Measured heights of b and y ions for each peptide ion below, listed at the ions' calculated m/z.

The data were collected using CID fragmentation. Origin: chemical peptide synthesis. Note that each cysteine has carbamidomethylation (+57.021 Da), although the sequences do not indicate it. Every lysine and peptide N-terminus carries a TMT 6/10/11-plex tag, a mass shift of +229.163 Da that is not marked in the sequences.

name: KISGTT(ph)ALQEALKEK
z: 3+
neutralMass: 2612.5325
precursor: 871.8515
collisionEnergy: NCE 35
mz_values: [376.276, 431.792, 473.310, 488.334, 505.318, 523.852, 587.428, 588.374, 599.336, 652.403, 655.878, 700.512, 708.945, 719.907, 744.464, 784.428, 787.544, 819.947, 834.971, 862.576, 876.489, 885.494, 914.005, 945.613, 957.521, 975.660, 1014.063, 1046.697, 1055.118, 1119.639, 1126.627, 1175.740, 1197.664, 1303.799, 1310.749, 1416.883, 1438.807, 1487.920, 1567.850]
intensity_values: [380, 30, 70, 90, 230, 190, 160, 230, 20, 180, 60, 130, 130, 50, 999, 90, 240, 350, 280, 609, 20, 10, 160, 30, 60, 180, 90, 140, 140, 210, 20, 100, 30, 60, 30, 30, 30, 60, 40]
assignment: ["y1", "y3 2+", "b5 2+", "y4 2+", "y2", "y5 2+", "b1", "y6 2+", "b7 2+", "y7 2+", "b8 2+", "b2", "y8 2+", "b9 2+", "y9 2+", "b10 2+", "b3", "b11 2+", "y10 2+", "y3", "b12 2+", "y11 2+", "y12 2+", "b5", "y13 2+", "y4", "y14 2+", "y5", "b13 2+", "b14 2+", "b6", "y6", "b7", "y7", "b8", "y8", "b9", "y9", "b10"]